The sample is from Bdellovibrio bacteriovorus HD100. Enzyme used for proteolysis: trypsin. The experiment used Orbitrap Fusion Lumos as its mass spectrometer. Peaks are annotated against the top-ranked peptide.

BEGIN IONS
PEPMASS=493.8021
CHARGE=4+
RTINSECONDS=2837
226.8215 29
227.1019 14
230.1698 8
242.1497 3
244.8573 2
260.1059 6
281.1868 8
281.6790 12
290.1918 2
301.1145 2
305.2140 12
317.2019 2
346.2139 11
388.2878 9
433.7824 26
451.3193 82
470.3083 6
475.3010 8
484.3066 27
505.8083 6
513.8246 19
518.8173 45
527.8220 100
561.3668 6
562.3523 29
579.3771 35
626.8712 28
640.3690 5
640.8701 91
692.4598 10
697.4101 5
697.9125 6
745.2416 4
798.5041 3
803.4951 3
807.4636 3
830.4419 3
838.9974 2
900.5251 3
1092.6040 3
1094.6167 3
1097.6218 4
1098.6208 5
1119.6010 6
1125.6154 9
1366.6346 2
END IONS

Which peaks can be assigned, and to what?
| m/z | ion |
|---|---|
| 227.1019 | int PE |
| 242.1497 | int LQ |
| 281.6790 | y2-NH3²⁺ |
| 290.1918 | y2²⁺ |
| 305.2140 | cleaved tag |
| 433.7824 | b2²⁺ |
| 451.3193 | y1 |
| 475.3010 | b3-H2O²⁺ |
| 484.3066 | b3²⁺ |
| 518.8173 | b4-H2O²⁺ |
| 527.8220 | b4²⁺ |
| 561.3668 | y2-H2O |
| 562.3523 | y2-NH3 |
| 579.3771 | y2 |
| 640.8701 | b6²⁺ |
| 692.4598 | y3 |
| 697.4101 | b7²⁺ |
| 697.9125 | b7²⁺+i |
| 803.4951 | y4-H2O |

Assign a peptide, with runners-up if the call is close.
[TMTpro]-EK[TMTpro]TSPELQK[TMTpro]
Match confidence: high, 99%

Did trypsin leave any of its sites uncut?
1 (after K2).

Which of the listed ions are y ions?
y1, y2 and y3.

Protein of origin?
Uncharacterized protein (Bd0149, Q6MRD8), residues 115 to 123.